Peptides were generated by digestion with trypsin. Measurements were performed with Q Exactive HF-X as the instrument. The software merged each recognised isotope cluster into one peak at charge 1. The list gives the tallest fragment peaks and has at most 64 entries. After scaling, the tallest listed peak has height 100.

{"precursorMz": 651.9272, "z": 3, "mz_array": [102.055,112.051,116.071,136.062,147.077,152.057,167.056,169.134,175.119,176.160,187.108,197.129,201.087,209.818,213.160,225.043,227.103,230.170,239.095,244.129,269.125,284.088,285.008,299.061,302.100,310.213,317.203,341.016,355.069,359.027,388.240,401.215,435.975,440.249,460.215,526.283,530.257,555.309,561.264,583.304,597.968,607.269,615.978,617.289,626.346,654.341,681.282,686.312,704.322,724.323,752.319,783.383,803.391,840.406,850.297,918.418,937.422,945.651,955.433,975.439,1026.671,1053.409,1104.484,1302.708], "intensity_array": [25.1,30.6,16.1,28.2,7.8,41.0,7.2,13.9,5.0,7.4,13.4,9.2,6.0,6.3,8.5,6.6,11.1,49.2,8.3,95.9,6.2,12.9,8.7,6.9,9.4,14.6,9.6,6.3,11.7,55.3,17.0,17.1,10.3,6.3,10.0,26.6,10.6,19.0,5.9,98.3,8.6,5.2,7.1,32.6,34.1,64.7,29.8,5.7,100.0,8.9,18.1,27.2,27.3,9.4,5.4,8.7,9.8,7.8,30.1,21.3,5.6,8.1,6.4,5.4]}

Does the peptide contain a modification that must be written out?
Reportable modification: yes; a TMT 6/10/11-plex tag on the N-terminus, phosphorylation on S3 and phosphorylation on S4.

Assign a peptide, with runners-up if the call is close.
* (+229.16)-SAS(+79.97)S(+79.97)GAEGDVSSEREP 99%

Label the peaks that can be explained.
| m/z | ion |
|---|---|
| 116.071 | y1 |
| 401.215 | y3 |
| 530.257 | y4 |
| 617.289 | y5 |
| 704.322 | y6 |
| 803.391 | y7 |
| 918.418 | y8 |
| 975.439 | y9 |
| 1104.484 | y10 |
| 317.203 | b1 |
| 388.240 | b2 |
| 850.297 | b6 |
| 227.103 | y2-H2O |
| 686.312 | y6-H2O |
| 681.282 | b5-H3PO4 |
| 752.319 | b6-H3PO4 |
| 1053.409 | b9-H3PO4 |
| 284.088 | internal EGD-H2O |
| 302.100 | internal EGD |
| 460.215 | internal SSER |
| 102.055 | imm(E) |
| 230.170 | whole tag |

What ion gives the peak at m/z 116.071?
The ion at m/z 116.071 is y1, corresponding to the last residue (P), charge 1+.

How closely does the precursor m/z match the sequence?
From the calculated m/z, 651.9274, an error of -0.4 ppm follows.